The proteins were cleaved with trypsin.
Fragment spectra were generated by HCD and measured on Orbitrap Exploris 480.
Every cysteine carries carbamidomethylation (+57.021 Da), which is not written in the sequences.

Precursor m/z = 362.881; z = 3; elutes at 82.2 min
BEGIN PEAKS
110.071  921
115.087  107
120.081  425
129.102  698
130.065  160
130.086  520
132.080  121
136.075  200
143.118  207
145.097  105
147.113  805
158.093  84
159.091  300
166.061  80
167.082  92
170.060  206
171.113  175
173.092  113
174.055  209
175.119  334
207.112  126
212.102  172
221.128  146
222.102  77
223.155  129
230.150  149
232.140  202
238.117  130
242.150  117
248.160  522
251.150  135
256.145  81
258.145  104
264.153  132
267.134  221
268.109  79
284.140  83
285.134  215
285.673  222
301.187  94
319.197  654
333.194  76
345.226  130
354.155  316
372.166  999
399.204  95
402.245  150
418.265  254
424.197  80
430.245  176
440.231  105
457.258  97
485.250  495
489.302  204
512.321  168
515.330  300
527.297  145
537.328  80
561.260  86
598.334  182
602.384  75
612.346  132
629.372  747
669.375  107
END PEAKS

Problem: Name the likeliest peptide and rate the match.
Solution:
- SFHILAVATK (very strong, 99%)

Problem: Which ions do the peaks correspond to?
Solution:
| m/z | ion |
|---|---|
| 147.113 | y1 |
| 248.160 | y2 |
| 319.197 | y3 |
| 418.265 | y4 |
| 489.302 | y5 |
| 602.384 | y6 |
| 372.166 | b3 |
| 485.250 | b4 |
| 598.334 | b5 |
| 669.375 | b6 |
| 129.102 | y1-H2O |
| 130.086 | y1-NH3 |
| 230.150 | y2-H2O |
| 301.187 | y3-H2O |
| 354.155 | b3-H2O |
| 207.112 | a2 |
| 457.258 | a4 |
| 143.118 | internal-AV-CO |
| 145.097 | internal-AT-CO |
| 171.113 | internal-AV |
| 173.092 | internal-AT |
| 223.155 | internal-HI-CO |
| 242.150 | internal-AVA |
| 251.150 | internal-HI |
| 285.134 | internal-FH |
| 110.071 | immonium H |
| 120.081 | immonium F |

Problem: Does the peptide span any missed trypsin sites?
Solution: Count: 0.

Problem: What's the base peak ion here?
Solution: The m/z 372.166 peak is b3, meaning the first 3 residues (SFH), charge 1+.

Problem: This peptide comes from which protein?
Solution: Nucleoporin SEH1 (Seh1l, Q8R2U0), residues 234 to 243.